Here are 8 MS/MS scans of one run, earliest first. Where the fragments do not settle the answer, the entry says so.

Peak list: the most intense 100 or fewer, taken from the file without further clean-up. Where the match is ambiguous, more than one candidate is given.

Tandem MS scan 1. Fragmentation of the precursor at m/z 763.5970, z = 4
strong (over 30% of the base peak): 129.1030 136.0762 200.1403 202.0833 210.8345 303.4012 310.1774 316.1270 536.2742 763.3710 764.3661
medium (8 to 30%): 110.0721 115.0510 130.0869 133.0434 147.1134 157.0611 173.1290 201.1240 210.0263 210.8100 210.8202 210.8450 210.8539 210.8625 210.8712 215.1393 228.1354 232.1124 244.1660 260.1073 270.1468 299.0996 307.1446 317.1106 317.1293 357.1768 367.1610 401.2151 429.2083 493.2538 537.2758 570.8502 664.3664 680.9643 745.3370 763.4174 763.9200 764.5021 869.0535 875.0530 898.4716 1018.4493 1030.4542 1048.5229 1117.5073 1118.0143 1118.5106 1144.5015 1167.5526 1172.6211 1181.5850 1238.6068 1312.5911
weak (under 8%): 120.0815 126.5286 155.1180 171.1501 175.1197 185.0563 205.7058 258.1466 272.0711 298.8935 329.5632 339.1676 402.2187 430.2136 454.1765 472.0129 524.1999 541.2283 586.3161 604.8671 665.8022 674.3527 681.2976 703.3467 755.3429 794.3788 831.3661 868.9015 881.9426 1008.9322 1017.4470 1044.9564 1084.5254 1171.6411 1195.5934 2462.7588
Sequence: SNNLEC(cam)VTVC(cam)HMHTEGPGEYAKPEYK picked at isotope +1, probability 99%
Species: Drosophila melanogaster
Precursor neutral mass: 3050.359 Da (M+1 peak)
Peaks accounted for: imm. H (110.07), y1-H2O (129.10), y1-NH3 (130.09), imm. C(cam) (133.04), imm. Y (136.08), y1 (147.11), b2-NH3 (185.06), b2 (202.08), b3-NH3 (299.10), y2 (310.18), b3 (316.13), b3 iso1 (317.13), internal NLE-H2O (339.17), internal NLE (357.18), a4 (401.22), b4 (429.21), b4 iso1 (430.21), y4 (536.27), y4 iso1 (537.28), b5-NH3 (541.23), y5 (664.37), y19^3+ (745.34), y14-H2O^2+ (794.38), y15^2+ (868.90), y7 (898.47), y17-NH3^2+ (1008.93), y17^2+ (1017.45), y9 (1084.53), y19^2+ (1117.51), y19^2+ iso1 (1118.01), y19^2+ iso2 (1118.51), y10 (1181.59), y11 (1238.61)

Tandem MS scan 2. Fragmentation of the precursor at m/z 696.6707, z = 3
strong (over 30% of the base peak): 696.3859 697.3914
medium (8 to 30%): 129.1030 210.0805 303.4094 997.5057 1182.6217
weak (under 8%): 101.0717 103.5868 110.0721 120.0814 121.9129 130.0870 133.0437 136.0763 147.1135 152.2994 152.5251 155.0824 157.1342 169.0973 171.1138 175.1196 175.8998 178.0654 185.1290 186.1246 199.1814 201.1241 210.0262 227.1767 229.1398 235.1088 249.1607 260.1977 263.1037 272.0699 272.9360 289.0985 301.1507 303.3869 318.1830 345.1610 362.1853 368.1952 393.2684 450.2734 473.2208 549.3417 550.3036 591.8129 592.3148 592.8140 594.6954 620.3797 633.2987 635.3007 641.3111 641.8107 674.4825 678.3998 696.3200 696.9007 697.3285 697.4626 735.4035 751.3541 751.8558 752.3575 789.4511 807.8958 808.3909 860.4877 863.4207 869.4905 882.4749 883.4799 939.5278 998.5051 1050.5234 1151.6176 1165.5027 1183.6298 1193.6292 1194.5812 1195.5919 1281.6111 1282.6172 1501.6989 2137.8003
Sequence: LAC(cam)QLGYSGSENEKEVFR picked at isotope +1, probability 99%
Species: Drosophila melanogaster
Precursor neutral mass: 2086.990 Da (M+1 peak)
Peaks accounted for: imm. Q (101.07), imm. F (120.08), imm. C(cam) (133.04), imm. Y (136.08), a2 (157.13), y1 (175.12), b2 (185.13), b3 (345.16), b4 (473.22), y4 (550.30), y11^2+ (641.31), y11^2+ iso1 (641.81), y5 (678.40), y13^2+ (751.35), y13^2+ iso1 (751.86), y13^2+ iso2 (752.36), y14^2+ (807.90), y14^2+ iso1 (808.39), y8 (1050.52), y10 (1194.58), y10 iso1 (1195.59), y11 (1281.61), y11 iso1 (1282.62), y13 (1501.70)

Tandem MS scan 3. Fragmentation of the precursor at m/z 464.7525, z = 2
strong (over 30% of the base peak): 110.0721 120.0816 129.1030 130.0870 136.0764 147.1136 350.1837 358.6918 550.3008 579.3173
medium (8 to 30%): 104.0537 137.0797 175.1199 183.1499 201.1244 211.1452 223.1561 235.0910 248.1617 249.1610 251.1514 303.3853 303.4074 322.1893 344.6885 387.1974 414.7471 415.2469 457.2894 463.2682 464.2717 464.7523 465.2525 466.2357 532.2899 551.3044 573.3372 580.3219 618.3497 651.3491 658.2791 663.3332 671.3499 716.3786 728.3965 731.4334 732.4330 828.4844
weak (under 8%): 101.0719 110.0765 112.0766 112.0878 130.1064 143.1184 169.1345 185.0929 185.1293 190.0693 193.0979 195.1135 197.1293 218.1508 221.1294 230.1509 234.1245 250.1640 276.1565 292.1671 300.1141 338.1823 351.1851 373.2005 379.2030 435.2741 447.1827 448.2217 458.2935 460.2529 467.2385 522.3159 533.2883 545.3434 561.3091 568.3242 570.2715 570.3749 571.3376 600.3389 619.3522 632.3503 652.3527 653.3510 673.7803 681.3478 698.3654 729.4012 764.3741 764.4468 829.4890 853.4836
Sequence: (fo)-ALHLSMTK, probability 90%
Precursor neutral mass: 927.490 Da
Peaks accounted for: imm. M (104.05), imm. H (110.07), y1-H2O (129.10), y1-NH3 (130.09), y1-H2O iso1 (130.11), y1 (147.11), a2 (185.13), b2-H2O (195.11), y2-H2O (230.15), y2 (248.16), a3 (322.19), internal HLS (338.18), b3 (350.18), b3 iso1 (351.19), y6^2+ (358.69), y3 (379.20), y4-H2O (448.22), prec^2+ (464.75), prec^2+ iso1 (465.25), b5-H2O (532.29), b5-H2O iso1 (533.29), b5 (550.30), b5 iso1 (551.30), y5-H2O (561.31), y5 (579.32), y5 iso1 (580.32), a6 (653.35), b6-H2O (663.33), b6 (681.35), y6-H2O (698.37), y6 (716.38), b7-H2O (764.37)

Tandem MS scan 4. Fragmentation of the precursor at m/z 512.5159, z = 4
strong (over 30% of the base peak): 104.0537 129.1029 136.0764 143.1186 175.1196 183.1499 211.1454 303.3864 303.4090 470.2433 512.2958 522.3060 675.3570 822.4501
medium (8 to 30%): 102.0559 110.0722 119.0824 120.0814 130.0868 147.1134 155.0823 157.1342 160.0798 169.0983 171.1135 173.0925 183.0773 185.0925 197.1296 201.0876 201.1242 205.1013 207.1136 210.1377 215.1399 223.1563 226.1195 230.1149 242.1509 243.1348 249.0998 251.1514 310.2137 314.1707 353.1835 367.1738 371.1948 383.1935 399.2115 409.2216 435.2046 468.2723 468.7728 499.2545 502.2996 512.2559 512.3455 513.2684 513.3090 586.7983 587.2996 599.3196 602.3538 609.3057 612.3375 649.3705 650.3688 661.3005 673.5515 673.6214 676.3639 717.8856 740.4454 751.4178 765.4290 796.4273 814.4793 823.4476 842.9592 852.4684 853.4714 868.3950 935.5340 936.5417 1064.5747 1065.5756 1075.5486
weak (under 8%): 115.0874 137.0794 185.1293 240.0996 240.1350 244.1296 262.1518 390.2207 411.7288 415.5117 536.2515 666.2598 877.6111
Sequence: MTQ(deam)HLEQLELGDKISFR picked at isotope +1, probability 65%; alternatively MTQHLEQLELGDKISFR picked at isotope +2, probability 25%
The 1 Da shift has two readings: isotope or deamidation.
Precursor neutral mass: 2046.034 Da (M+1 peak)
Peaks accounted for (first sequence): imm. E (102.06), imm. M (104.05), imm. H (110.07), imm. F (120.08), y1 (175.12), a2 (205.10), internal LEQ-H2O (353.18), internal LEQ (371.19), y3 (409.22), y7^2+ (411.73), y8^2+ (468.27), y8^2+ iso1 (468.77), y4 (522.31), y12^2+ (717.89), y6 (765.43), y7 (822.45), y7 iso1 (823.45), y14^2+ (842.96), y8 (935.53), y8 iso1 (936.54), y9 (1064.57), y9 iso1 (1065.58)

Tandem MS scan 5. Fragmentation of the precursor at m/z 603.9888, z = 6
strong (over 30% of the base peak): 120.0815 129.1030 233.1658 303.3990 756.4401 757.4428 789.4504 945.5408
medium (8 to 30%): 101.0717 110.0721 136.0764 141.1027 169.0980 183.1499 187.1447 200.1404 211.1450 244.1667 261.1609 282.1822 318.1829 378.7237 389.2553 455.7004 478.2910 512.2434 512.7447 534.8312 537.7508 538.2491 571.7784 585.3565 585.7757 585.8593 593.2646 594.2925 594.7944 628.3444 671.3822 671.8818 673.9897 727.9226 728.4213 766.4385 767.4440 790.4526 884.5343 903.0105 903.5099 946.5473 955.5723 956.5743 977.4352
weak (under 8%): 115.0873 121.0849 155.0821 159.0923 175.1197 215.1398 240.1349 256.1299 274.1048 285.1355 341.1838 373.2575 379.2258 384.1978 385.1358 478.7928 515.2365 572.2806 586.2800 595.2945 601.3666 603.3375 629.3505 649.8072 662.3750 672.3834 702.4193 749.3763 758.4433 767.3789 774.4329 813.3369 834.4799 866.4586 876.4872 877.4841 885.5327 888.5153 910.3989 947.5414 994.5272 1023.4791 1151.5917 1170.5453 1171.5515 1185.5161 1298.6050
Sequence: LPAATSTHEDFQPGTLFHNVLGDTIAKPEQVRK picked at isotope +1, probability 99%
Species: Drosophila melanogaster
Precursor neutral mass: 3617.889 Da (M+1 peak)
Peaks accounted for: imm. Q (101.07), imm. H (110.07), imm. F (120.08), imm. F iso1 (121.08), y1-H2O (129.10), a2 (183.15), b2 (211.15), internal PAA (240.13), internal PGT (256.13), internal GDT (274.10), b3 (282.18), internal PAAT (341.18), y6^2+ (378.72), y6^2+ iso1 (379.23), y8^2+ (478.29), y8^2+ iso1 (478.79), b10^2+ (512.24), b10^2+ iso1 (512.74), y9^2+ (534.83), y10^2+ (585.36), b11^2+ (585.78), y10^2+ iso1 (585.86), b11^2+ iso1 (586.28), b12^2+ (649.81), y12-H2O^2+ (662.38), y12^2+ (671.38), y12^2+ iso1 (671.88), y12^2+ iso2 (672.38), y13^2+ (727.92), y13^2+ iso1 (728.42), y6 (756.44), y6 iso1 (757.44), y6 iso2 (758.44), y15^2+ (834.48), y7 (884.53), y7 iso1 (885.53), y16^2+ (903.01), y16^2+ iso1 (903.51), y8 (955.57), y8 iso1 (956.57), b10 (1023.48), b11 (1170.55), b11 iso1 (1171.55), b12 (1298.61)

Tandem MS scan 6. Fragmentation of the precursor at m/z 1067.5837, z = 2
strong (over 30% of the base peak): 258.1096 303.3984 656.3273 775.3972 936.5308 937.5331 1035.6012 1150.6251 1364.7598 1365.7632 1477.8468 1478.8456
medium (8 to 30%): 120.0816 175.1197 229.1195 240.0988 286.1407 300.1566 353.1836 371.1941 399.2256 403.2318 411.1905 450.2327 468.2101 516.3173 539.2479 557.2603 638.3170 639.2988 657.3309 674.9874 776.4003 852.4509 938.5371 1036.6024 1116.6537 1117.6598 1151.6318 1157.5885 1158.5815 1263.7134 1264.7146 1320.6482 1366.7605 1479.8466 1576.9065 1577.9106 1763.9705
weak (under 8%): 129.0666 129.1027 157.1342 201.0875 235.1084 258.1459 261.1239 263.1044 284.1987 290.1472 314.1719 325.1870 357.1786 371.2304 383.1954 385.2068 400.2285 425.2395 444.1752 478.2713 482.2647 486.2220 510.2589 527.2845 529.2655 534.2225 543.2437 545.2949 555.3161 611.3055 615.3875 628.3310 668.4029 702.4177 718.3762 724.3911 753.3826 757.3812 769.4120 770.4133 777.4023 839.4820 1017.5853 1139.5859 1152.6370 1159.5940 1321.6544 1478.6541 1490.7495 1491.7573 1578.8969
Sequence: EQIDAVITLDVPHSVIIDR picked at isotope +1, probability 99%
Species: Drosophila melanogaster
Precursor neutral mass: 2133.153 Da (M+1 peak)
Peaks accounted for: y1 (175.12), internal ID (229.12), b2-H2O (240.10), b2 (258.11), internal AVI (284.20), internal DAV (286.14), y2 (290.15), internal IDA (300.16), b3-H2O (353.18), internal QID (357.18), b3 (371.19), internal IDAV (399.23), internal IDAV iso1 (400.23), y3 (403.23), internal LDVP (425.24), b4-H2O (468.21), b4 (486.22), y4 (516.32), a5 (529.27), b5-H2O (539.25), b5 (557.26), y5 (615.39), a6 (628.33), b6-H2O (638.32), b6-NH3 (639.30), b6 (656.33), b6 iso1 (657.33), y6 (702.42), b7 (769.41), b7 iso1 (770.41), y7 (839.48), b8-H2O (852.45), y8 (936.53), y8 iso1 (937.53), y8 iso2 (938.54), y9-H2O (1017.59), y9 (1035.60), y9 iso1 (1036.60), y10 (1150.63), y10 iso1 (1151.63), y10 iso2 (1152.64), y11 (1263.71), y11 iso1 (1264.71), y12 (1364.76), y12 iso1 (1365.76), y12 iso2 (1366.76), y13 (1477.85), y13 iso1 (1478.85), y13 iso2 (1479.85), y14 (1576.91), y14 iso1 (1577.91)

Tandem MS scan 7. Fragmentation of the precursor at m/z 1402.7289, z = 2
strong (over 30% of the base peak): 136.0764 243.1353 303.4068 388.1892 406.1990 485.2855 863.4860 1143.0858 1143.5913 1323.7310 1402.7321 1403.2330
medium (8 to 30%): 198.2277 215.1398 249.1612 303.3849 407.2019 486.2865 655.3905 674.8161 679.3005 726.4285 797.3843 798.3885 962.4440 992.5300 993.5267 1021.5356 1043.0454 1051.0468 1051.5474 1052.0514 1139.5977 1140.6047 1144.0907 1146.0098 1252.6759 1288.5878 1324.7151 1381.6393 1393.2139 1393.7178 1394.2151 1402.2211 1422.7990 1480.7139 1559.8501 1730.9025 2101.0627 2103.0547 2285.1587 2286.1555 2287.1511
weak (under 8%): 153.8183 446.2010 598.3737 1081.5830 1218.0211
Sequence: EIYIPSPSWGNHVAIFEHAGLPVNR picked at isotope +1, probability 99%
Precursor neutral mass: 2803.443 Da (M+1 peak)
Peaks accounted for: imm. Y (136.08), a2 (215.14), b2 (243.14), b3-H2O (388.19), b3 (406.20), b3 iso1 (407.20), y4 (485.29), y4 iso1 (486.29), y5 (598.37), y6 (655.39), internal PSWGNH (679.30), y7 (726.43), y8 (863.49), y9 (992.53), y9 iso1 (993.53), y19^2+ (1051.05), y19^2+ iso1 (1051.55), y19^2+ iso2 (1052.05), y10 (1139.60), y10 iso1 (1140.60), y21^2+ (1143.09), y21^2+ iso1 (1143.59), y21^2+ iso2 (1144.09), y11 (1252.68), y12 (1323.73), b12 (1381.64), prec-H2O^2+ (1393.21), prec-NH3^2+ (1393.72), prec-NH3^2+ iso1 (1394.22), prec^2+ (1402.22), prec^2+ iso1 (1402.73), prec^2+ iso2 (1403.23), y13 (1422.80), b13 (1480.71), y14 (1559.85), y16 (1730.90), y19 (2101.06), y21 (2285.16), y21 iso1 (2286.16), y21 iso2 (2287.15)

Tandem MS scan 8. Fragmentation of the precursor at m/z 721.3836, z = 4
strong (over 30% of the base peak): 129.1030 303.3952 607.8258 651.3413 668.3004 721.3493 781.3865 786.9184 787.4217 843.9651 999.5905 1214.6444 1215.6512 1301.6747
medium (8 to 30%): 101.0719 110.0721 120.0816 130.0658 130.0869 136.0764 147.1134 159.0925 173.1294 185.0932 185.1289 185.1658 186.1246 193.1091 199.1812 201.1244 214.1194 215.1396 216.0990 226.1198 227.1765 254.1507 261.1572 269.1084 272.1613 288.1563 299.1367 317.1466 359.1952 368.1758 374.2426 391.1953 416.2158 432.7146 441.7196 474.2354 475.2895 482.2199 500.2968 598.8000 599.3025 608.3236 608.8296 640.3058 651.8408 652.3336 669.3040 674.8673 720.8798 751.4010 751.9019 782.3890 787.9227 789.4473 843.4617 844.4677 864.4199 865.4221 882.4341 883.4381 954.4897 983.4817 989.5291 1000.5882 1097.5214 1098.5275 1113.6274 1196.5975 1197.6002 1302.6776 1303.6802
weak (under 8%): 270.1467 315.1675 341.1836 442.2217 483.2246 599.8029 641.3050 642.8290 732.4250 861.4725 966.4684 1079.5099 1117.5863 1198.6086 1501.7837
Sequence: HMVNWITTNVLASISPQQEKETLNK picked at isotope +1, probability 99%
Species: Drosophila melanogaster
Precursor neutral mass: 2881.505 Da (M+1 peak)
Peaks accounted for: imm. Q (101.07), imm. H (110.07), y1-H2O (129.10), y1-NH3 (130.09), y1 (147.11), imm. W (159.09), internal SI-CO (173.13), internal SP (185.09), internal LA (185.13), internal VN-CO (186.12), internal SI (201.12), internal VN (214.12), internal IT (215.14), internal TN (216.10), internal PQ (226.12), internal LAS-H2O (254.15), y2 (261.16), b2 (269.11), internal SIS-H2O (270.15), internal LAS (272.16), internal SIS (288.16), internal TTN-H2O (299.14), internal TNV (315.17), internal TTN (317.15), internal KET-H2O (341.18), internal KET (359.20), b3 (368.18), y3 (374.24), b6^2+ (391.20), internal TTNV (416.22), b7-H2O^2+ (432.71), b7^2+ (441.72), b7^2+ iso1 (442.22), y4 (475.29), b4 (482.22), internal PQQE (483.22), b10^2+ (598.80), b10^2+ iso1 (599.30), b10^2+ iso2 (599.80), y10^2+ (607.83), y10^2+ iso1 (608.32), y10^2+ iso2 (608.83), a5 (640.31), a5 iso1 (641.31), y11-NH3^2+ (642.83), y11^2+ (651.34), y11^2+ iso1 (651.84), b5 (668.30), b5 iso1 (669.30), y6 (732.43), y13^2+ (751.40), y13^2+ iso1 (751.90), b6 (781.39), b6 iso1 (782.39), y14^2+ (786.92), y14^2+ iso1 (787.42), y14^2+ iso2 (787.92), y15^2+ (843.46), y15^2+ iso1 (843.97), y15^2+ iso2 (844.47), y7 (861.47), b7-H2O (864.42), b7-H2O iso1 (865.42), b7 (882.43), b7 iso1 (883.44), b8 (983.48), y8 (989.53), b9-H2O (1079.51), b9 (1097.52), b9 iso1 (1098.53), y9 (1117.59), b10 (1196.60), b10 iso1 (1197.60), b10 iso2 (1198.61), y10 (1214.64), y10 iso1 (1215.65), y11 (1301.67), y11 iso1 (1302.68), y11 iso2 (1303.68), y13 (1501.78)

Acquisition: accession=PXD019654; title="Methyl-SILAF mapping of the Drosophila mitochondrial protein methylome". The sample under study is from Drosophila melanogaster. The sample was digested using trypsin. The data were collected using HCD fragmentation.